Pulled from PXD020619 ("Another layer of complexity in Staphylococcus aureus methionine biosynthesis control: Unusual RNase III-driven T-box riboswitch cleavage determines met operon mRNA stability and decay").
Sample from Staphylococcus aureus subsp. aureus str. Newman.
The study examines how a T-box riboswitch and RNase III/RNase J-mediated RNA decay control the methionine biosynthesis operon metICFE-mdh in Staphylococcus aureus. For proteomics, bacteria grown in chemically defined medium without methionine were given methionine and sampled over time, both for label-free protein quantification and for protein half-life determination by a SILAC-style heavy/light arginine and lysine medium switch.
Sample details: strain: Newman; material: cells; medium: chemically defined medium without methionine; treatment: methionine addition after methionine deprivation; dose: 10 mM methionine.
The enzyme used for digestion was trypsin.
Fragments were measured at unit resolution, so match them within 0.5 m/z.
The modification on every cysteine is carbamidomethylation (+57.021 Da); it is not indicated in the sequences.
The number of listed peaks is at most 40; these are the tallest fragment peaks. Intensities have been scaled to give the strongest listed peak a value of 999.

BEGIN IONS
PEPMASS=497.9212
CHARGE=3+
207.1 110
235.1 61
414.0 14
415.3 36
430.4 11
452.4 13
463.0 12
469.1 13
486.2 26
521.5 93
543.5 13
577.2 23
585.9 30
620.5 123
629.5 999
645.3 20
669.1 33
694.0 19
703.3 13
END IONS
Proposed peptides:
  SFSEPDASKLPWK: 99%
Modifications: none
Formula: C69H102N16O21
Theoretical neutral mass: 1490.7405 Da
Mass error: +0.8 ppm
Explained intensity: 90%
Cleavages seen: 4 of 12
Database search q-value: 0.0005
Fragment matches:
- y7++, 415.3
- y9++, 521.5
- y10++, 585.9
- y11++, 629.5
- b2, 235.1
- y10-H2O++, 577.2
- y11-H2O++, 620.5
- b6-H2O, 645.3
- a2, 207.1